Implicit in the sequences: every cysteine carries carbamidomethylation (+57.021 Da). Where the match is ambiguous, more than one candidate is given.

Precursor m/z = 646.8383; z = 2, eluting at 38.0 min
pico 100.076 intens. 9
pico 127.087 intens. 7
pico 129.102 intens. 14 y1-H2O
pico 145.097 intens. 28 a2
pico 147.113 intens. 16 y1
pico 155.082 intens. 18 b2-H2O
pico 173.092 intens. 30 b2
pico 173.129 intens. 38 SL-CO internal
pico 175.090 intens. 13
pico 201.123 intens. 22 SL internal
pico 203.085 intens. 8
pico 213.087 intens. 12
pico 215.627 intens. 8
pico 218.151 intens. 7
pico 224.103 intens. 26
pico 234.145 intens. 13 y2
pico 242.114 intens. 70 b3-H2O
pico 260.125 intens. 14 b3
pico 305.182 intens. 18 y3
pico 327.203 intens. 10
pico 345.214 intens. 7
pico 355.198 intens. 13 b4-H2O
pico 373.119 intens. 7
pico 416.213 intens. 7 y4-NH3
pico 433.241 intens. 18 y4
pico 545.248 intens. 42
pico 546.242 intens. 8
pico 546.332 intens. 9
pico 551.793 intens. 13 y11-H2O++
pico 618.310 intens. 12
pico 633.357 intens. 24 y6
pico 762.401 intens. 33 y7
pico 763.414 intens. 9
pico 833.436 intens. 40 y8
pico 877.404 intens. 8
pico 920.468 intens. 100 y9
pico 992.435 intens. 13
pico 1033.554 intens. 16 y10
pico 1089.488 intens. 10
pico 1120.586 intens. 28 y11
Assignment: ATSLSAESLQASK, near certain
Modified residues: none
Elemental formula: C53H93N15O22
Calculated monoisotopic mass: 1291.6620 Da
Mass error: +0.1 ppm
Intensity explained: 72%
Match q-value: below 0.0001
Protein match: Mitochondrial Processing Peptidase beta subunit (MPP, D8LCM5)
Residues: 154-166
Neutral mass: 1291.662 Da
Stretches of unproven order: A1-T2, S8-L9
Probably mixed in: MAPDCVGDEVAK (2+), giving 203.085 b2, 218.151 y2, 618.310 y6, 877.404 y8, 992.435 y9, 1089.488 y10

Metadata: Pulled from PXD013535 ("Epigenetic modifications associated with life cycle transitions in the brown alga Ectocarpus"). The sample was taken from Ectocarpus siliculosus. Sample conditions: strain: Ec32; material: histones from isolated nuclei; extract: acid-extracted histones, SDS-PAGE gel band, protease digest. Proteolysis was carried out with trypsin. Instrument and fragmentation method: Q Exactive HF-X, HCD.